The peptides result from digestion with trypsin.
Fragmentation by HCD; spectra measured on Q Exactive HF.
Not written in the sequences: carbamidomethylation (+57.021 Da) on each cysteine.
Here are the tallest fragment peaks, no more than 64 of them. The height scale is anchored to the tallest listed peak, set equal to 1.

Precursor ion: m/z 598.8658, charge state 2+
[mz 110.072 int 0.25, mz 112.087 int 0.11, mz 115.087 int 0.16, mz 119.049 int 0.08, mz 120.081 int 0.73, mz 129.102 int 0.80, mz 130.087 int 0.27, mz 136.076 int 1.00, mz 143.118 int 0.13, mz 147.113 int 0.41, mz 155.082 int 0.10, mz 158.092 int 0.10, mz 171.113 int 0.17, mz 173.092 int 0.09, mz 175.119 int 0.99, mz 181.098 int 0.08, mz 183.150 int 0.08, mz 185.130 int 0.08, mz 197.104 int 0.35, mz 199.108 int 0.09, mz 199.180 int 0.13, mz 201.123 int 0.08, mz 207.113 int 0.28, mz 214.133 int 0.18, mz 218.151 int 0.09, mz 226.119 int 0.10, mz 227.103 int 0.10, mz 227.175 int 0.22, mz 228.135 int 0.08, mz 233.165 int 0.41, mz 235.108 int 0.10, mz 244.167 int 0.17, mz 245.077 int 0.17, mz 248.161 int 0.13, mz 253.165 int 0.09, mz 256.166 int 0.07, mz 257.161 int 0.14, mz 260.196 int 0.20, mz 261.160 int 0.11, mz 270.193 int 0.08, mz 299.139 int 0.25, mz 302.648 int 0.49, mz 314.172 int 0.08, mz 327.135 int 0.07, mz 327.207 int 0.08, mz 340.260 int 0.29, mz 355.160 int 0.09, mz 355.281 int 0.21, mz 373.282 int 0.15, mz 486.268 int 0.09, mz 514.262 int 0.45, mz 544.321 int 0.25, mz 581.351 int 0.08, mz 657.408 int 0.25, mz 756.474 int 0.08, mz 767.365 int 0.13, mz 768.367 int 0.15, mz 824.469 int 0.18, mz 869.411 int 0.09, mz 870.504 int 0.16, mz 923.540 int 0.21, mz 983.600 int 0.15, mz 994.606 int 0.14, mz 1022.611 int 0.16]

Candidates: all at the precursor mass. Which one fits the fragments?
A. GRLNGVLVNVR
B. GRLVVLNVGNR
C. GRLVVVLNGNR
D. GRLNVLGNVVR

Best fit: D
Match counts for b and y ions: 7 for A, 5 for B, 5 for C and 11 for D.

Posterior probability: 99%
Identified fragments: 112.09 -> imm(R-NH3); 158.09 -> y1-NH3+; 175.12 -> y1+; 197.10 -> b2-NH3+; 214.13 -> b2+; 257.16 -> y2-NH3+; 327.21 -> b6++; 544.32 -> y5+; 657.41 -> y6+; 756.47 -> y7+; 824.47 -> b8+; 870.50 -> y8+; 923.54 -> b9+; 983.60 -> y9+; 1022.61 -> b10+